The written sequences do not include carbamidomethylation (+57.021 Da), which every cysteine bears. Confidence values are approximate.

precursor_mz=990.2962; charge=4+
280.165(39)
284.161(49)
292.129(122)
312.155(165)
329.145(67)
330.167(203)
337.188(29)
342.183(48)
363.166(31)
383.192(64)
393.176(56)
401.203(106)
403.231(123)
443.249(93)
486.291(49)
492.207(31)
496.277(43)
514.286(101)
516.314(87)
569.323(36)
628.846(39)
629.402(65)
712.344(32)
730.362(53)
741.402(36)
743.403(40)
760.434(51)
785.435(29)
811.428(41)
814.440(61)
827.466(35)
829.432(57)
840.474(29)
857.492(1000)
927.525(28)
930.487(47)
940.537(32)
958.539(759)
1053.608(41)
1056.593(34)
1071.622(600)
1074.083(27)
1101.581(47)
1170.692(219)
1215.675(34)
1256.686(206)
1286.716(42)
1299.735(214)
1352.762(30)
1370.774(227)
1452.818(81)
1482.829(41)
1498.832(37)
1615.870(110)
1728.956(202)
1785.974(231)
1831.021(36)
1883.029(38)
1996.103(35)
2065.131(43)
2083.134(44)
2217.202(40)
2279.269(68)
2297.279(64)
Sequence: LSELASEVTGLRPVYLGPLSLTYQAEVLTPMLLNAAK - 99%
Molecular formula: C180H297N43O54S; Share of listed intensity explained: 88%; Backbone bonds with an ion: 26 of 36; Protein's organism: Nitrososphaera viennensis; Observed mass: 3957.156 Da; Residues whose order the peaks leave open: L1-E3, S6-E7, G10-R12, P13-V14, L21-T22, N34-K37
Explained peaks: 292.13 [int YQ] | 312.16 [b3-H2O] | 329.15 [int QAE] | 330.17 [b3] | 342.18 [int PML] | 363.17 [int YQA] | 393.18 [int TYQ] | 401.20 [int SELA] | 403.23 [y4] | 443.25 [b4] | 486.29 [a5] | 492.21 [int YQAE] | 496.28 [b5-H2O] | 514.29 [b5] | 516.31 [y5] | 628.85 [b12++] | 629.40 [y6] | 730.36 [b7] | 741.40 [y14-NH3++] | 760.43 [y7] | 829.43 [b8] | 840.47 [y8-NH3] | 857.49 [y8] | 930.49 [b9] | 940.54 [y9-H2O] | 958.54 [y9] | 1053.61 [y10-H2O] | 1071.62 [y10] | 1170.69 [y11] | 1256.69 [b12] | 1299.74 [y12] | 1352.76 [y13-H2O] | 1370.77 [y13] | 1452.82 [b14] | 1498.83 [y14] | 1615.87 [b15] | 1728.96 [b16] | 1785.97 [b17] | 1883.03 [b18] | 1996.10 [b19] | 2065.13 [b20-H2O] | 2083.13 [b20] | 2279.27 [b22-H2O] | 2297.28 [b22]

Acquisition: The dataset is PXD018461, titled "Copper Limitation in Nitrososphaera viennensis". Species: Nitrososphaera viennensis EN76. Experimental condition: strain: EN76; material: cells; treatment: copper limitation (TETA chelator); time: 13 days; extract: TRIzol protein extract. Digested with trypsin. Measured on Q Exactive Plus. Fragments with a clear isotope pattern were recalculated as singly charged ions.